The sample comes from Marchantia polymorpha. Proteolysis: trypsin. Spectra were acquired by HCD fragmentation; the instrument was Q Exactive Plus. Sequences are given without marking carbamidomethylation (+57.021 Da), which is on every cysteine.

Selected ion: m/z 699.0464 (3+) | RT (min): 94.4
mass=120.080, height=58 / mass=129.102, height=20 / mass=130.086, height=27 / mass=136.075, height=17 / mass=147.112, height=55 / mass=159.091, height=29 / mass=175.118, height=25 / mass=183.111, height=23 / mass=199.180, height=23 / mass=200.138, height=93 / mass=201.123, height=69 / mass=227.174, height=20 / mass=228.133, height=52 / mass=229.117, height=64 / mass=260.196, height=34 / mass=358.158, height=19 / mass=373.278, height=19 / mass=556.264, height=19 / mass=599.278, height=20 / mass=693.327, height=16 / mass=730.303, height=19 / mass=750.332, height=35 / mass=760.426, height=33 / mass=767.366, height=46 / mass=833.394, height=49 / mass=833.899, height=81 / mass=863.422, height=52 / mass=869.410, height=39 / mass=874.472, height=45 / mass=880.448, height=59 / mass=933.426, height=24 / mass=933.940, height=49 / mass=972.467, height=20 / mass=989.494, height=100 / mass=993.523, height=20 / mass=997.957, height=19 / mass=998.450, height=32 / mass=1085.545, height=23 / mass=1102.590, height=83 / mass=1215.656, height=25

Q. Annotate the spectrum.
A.
* 147.112 = y1
* 260.196 = y2
* 373.278 = y3
* 760.426 = y6
* 874.472 = y7
* 989.494 = y8
* 1102.590 = y9
* 1215.656 = y10
* 228.133 = b2
* 599.278 = b6
* 767.366 = b8
* 880.448 = b9
* 993.523 = b10
* 129.102 = y1-H2O
* 130.086 = y1-NH3
* 972.467 = y8-NH3
* 1085.545 = y9-NH3
* 750.332 = b8-NH3
* 863.422 = b9-NH3
* 200.138 = a2
* 199.180 = int LI-CO
* 201.123 = int LD-CO
* 227.174 = int LI
* 229.117 = int LD
* 159.091 = immonium W

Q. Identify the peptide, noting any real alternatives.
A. NLGAQDPALILDNSNWILK
Estimated probability: 99%

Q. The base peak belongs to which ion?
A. The ion y8 gives the peak at m/z 989.494; it corresponds to the last 8 residues (DNSNWILK), charge 1+.

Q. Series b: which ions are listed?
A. b2, b6, b8, b9 and b10.